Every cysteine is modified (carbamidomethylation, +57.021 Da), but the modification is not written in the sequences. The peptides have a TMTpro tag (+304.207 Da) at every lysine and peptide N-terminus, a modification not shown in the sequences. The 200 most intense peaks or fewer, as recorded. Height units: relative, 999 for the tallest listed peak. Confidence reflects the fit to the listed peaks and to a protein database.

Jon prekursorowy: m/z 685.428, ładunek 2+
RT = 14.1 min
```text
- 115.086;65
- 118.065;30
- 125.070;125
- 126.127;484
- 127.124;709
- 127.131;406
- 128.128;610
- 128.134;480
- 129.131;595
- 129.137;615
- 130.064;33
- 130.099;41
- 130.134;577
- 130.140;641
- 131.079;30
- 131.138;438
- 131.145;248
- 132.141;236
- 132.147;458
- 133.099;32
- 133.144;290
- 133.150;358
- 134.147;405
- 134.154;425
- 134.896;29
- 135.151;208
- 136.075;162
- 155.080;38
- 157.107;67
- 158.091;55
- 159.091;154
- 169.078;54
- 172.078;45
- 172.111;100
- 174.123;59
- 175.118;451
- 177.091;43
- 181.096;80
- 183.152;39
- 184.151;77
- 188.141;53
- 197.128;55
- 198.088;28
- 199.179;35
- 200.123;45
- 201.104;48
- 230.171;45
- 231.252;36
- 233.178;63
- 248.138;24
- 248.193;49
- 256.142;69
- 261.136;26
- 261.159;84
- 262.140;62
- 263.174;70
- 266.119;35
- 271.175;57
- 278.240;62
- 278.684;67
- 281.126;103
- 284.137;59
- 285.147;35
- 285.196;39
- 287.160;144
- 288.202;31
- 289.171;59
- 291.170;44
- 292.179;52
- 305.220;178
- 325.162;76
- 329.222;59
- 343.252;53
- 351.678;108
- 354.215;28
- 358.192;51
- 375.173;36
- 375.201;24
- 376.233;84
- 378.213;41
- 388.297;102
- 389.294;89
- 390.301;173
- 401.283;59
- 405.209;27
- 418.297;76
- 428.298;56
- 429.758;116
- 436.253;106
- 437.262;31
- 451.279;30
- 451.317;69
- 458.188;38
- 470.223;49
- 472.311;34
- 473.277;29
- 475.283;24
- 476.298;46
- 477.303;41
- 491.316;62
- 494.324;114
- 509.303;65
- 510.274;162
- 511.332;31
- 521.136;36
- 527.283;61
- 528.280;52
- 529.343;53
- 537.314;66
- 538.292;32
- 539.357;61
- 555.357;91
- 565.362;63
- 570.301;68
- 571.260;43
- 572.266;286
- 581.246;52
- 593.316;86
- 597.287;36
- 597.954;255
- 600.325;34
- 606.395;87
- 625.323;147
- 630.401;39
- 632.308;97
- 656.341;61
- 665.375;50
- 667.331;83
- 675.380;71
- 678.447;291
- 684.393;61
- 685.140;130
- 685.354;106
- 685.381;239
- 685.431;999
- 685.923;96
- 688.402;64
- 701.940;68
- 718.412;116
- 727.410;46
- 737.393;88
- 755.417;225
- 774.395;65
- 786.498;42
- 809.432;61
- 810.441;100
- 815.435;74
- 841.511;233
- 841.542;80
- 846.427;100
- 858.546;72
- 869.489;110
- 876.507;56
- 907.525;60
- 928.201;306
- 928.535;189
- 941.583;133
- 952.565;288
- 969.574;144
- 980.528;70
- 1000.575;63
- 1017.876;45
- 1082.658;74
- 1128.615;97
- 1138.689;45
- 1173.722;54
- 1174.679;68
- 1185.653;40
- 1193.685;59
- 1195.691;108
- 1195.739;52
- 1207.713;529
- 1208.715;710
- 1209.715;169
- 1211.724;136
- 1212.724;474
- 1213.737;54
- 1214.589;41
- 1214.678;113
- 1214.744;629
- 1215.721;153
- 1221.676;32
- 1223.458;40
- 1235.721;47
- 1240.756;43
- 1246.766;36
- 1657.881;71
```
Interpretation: LFLYQILR
Reliability: 99%
Molecular formula: C61[13C]7H109N13[15N]2O14 | Calculated mass: 1368.8454 Da | Cleavages seen: 7 of 7 | Source protein: Cyclin-dependent kinase 17 (CDK17, Q00537) | Residues the ladder does not order: none
Marked peaks: 126.13 -> reporter, 127.12 -> reporter, 127.13 -> reporter, 128.13 -> reporter, 128.13 -> reporter, 129.13 -> reporter, 129.14 -> reporter, 130.13 -> reporter, 130.14 -> reporter, 131.14 -> reporter, 131.15 -> reporter, 132.14 -> reporter, 132.15 -> reporter, 133.14 -> reporter, 133.15 -> reporter, 134.15 -> reporter, 134.15 -> reporter, 135.15 -> reporter, 136.08 -> immonium Y, 157.11 -> y1-H2O+, 158.09 -> y1-NH3+, 175.12 -> y1+, 271.18 -> y2-NH3+, 288.20 -> y2+, 390.30 -> a1+, 401.28 -> y3+, 418.30 -> b1+, 511.33 -> y4-H2O+, 529.34 -> y4+, 565.36 -> b2+, 675.38 -> y5-NH3+, 678.45 -> b3+, 685.43 -> parent++, 841.51 -> b4+, 952.57 -> y7+, 969.57 -> b5+, 1082.66 -> b6+, 1195.74 -> b7+

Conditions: The biological source of the sample is Homo sapiens. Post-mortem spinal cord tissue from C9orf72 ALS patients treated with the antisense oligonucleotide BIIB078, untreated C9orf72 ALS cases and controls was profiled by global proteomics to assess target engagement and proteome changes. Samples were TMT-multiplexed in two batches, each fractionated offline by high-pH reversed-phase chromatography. Conditions of this sample: run type: fraction series; material: spinal cord tissue; extract: high-pH reversed-phase peptide fraction; fraction: 57. Digestion of the proteins employed trypsin. MS instrument: Orbitrap Astral | fragmentation: HCD.